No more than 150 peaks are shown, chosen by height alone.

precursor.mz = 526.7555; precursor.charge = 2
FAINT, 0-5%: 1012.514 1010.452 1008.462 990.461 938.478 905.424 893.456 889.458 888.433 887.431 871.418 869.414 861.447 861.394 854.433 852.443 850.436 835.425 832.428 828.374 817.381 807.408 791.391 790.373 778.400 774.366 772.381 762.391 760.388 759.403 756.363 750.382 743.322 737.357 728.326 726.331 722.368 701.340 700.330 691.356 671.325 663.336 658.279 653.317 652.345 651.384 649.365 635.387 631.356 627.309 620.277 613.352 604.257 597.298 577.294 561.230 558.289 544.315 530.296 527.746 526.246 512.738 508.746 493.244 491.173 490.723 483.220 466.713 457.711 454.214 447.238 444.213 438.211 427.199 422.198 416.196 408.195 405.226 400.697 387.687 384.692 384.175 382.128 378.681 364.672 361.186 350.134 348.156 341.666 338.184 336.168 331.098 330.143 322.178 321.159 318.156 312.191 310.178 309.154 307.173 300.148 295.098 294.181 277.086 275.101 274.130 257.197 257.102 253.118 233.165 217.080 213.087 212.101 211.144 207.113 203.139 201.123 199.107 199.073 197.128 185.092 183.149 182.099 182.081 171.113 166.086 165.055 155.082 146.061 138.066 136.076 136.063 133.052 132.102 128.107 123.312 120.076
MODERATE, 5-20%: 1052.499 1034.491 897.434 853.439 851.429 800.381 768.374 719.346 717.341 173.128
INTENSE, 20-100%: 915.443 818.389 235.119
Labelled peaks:
mz,ion
138.066,y1-H2O
155.082,internal-PG
235.119,b2
336.168,y6^2
400.697,y7-H2O^2
416.196,y3
653.317,y6-H2O
671.325,y6
750.382,b7
800.381,y7-H2O
818.389,y7
897.434,b8
915.443,y8
1052.499,precursor
Sequence: HPFPGTLM[Oxidation]H, probability 0.99
Molecular formula: C48H69N13O12S | Monoisotopic mass: 1051.4909 Da | Precursor mass error: +5.2 ppm | Cleavages seen: 6 of 8 | Source protein: Ankyrin repeat domain-containing protein SOWAHD (SOWAHD, A6NJG2) | Protein positions: 54-62 | Neutral mass: 1051.496 Da | Residues the ladder does not order: P4-T6

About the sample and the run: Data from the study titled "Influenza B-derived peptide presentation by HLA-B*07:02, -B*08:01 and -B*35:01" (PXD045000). Biological source: Homo sapiens. Conditions of this sample: strain: C1R.B*35:01; material: B-lymphoblastoid cells; genotype: transfected with HLA-B*35:01; treatment: uninfected; extract: HLA class I peptides immunopurified with W6/32 antibody; fraction: pool 9. Proteolytic digestion was not part of the sample preparation. Tandem mass spectra were obtained on Q Exactive.